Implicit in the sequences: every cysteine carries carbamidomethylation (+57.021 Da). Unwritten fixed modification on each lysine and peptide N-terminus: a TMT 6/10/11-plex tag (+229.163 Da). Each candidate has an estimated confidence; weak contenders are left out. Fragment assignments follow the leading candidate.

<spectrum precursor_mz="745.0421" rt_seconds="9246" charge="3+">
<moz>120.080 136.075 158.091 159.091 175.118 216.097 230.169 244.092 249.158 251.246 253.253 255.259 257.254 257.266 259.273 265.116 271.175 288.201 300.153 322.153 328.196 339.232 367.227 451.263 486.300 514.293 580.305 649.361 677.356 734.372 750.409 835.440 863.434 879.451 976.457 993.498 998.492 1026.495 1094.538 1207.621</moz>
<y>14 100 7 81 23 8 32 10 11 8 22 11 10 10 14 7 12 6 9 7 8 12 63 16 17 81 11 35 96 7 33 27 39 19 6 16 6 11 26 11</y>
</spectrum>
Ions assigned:
y1 175.118
y2 288.201
y3 451.263
y4 580.305
y6 750.409
y7 879.451
y8 993.498
y9 1094.538
y10 1207.621
b1 367.227
b2 514.293
b3 677.356
b4 863.434
b5 1026.495
y1-NH3 158.091
y2-NH3 271.175
y8-NH3 976.457
a1 339.232
a2 486.300
a3 649.361
a4 835.440
TN internal 216.097
NE internal 244.092
EGI internal 300.153
immonium F 120.080
immonium Y 136.075
immonium W 159.091
intact tag 230.169
ID: HFYWYLTNEGIEYLR
Confidence: 0.99
Intensity explained: 87%; Backbone bonds with an ion: 13 of 14; Neutral mass: 2232.104 Da

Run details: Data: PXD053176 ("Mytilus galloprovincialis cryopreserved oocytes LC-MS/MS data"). The biological material was derived from Mytilus galloprovincialis. Sample conditions: material: oocytes; multiplexed conditions: seawater control, DMSO 1.5 M, ethylene glycol 1.5 M, each cryoprotectant with flash freezing or monitored slow freezing; fraction: 7. Cleaved with trypsin. Source instrument: LTQ Orbitrap Elite.